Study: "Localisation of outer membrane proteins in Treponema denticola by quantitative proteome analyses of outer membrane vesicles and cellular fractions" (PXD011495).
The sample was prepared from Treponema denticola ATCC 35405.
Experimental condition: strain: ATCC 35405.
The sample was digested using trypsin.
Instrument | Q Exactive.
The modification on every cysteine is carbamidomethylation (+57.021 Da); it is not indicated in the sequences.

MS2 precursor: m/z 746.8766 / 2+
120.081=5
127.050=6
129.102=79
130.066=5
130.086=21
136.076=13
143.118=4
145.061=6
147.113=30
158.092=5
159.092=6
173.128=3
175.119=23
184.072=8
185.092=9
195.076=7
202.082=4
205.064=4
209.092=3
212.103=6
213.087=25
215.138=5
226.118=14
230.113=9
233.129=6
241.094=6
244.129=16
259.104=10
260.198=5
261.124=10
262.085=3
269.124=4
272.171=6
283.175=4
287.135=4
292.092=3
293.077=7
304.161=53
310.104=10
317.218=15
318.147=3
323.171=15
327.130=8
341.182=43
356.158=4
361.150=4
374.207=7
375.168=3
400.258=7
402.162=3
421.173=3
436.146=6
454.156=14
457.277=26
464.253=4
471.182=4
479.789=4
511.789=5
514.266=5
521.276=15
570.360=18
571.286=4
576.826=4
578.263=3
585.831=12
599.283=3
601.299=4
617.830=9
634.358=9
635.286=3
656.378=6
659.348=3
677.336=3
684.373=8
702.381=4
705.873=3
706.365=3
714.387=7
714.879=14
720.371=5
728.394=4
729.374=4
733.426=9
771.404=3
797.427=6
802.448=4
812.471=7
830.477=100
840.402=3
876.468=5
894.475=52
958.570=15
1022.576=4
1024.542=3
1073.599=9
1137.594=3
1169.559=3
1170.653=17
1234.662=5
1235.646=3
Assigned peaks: 127.050 is b2-H2O, 129.102 is y1-H2O, 130.086 is y1-NH3, 136.076 is imm. Y, 145.061 is b2, 147.113 is y1, 241.094 is b3-H2O, 259.104 is b3, 260.198 is y2, 262.085 is internal GM(ox)G, 317.218 is y3, 318.147 is internal LGM(ox), 327.130 is internal NPD, 341.182 is internal PDK, 356.158 is b4, 374.207 is internal PYL, 375.168 is internal LGM(ox)G, 400.258 is y4-CH4SO, 454.156 is b5-NH3, 457.277 is y5-CH4SO, 464.253 is y4, 471.182 is b5, 479.789 is y9-CH4SO++, 511.789 is y9++, 521.276 is y5, 570.360 is y6-CH4SO, 571.286 is a6, 578.263 is internal PYLGM(ox), 585.831 is y11-CH4SO++, 599.283 is b6, 601.299 is internal PDKPY, 617.830 is y11++, 634.358 is y6, 635.286 is internal PYLGM(ox)G, 714.387 is internal PDKPYL, 714.879 is prec-CH4SO++, 733.426 is y7-CH4SO, 797.427 is y7, 830.477 is y8-CH4SO, 894.475 is y8, 958.570 is y9-CH4SO, 1022.576 is y9, 1073.599 is y10-CH4SO, 1137.594 is y10, 1169.559 is b12-CH4SO, 1170.653 is y11-CH4SO, 1234.662 is y11
Best candidate: GSNPDKPYLGM(ox)GLK (99%)
Formula: C65H105N17O21S; Calculated mass: 1491.7392 Da; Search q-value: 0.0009; Protein's organism: Treponema denticola; Observed mass: 1491.739 Da; Specificity: one end was not made by the enzyme; Residues whose order the peaks leave open: G1-S2